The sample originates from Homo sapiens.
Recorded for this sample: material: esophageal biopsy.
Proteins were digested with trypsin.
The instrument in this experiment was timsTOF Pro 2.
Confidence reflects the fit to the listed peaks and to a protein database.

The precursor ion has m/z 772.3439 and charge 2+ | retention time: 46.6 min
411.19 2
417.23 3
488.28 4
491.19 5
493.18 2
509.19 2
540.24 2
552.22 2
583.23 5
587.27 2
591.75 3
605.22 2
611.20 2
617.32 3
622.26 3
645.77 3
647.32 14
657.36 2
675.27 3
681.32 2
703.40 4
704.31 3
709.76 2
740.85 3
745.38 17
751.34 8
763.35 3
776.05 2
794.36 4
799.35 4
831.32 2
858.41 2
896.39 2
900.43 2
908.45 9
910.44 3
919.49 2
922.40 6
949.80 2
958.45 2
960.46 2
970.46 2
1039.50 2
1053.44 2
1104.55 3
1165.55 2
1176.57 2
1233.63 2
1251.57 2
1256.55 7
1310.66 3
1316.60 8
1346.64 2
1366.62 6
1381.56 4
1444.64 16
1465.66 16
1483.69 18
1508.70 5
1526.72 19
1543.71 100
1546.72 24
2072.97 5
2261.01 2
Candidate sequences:
1. YESELQM(+15.99)PDIM(+15.99)R (prob. 90%)
Elemental formula: C64H102N16O24S2 | Explained intensity: 8% | Bonds covered: 5 of 11 | Protein's organism: Homo sapiens | Neutral mass: 1542.673 Da | Residues the ladder does not order: Y1-E2, S3-E4, P8-R12
Explained peaks:
y5 647.32
y6 794.36
y7 922.40
y10 1251.57
b4 509.19
y3-H2O 417.23
y7-CH4SO 858.41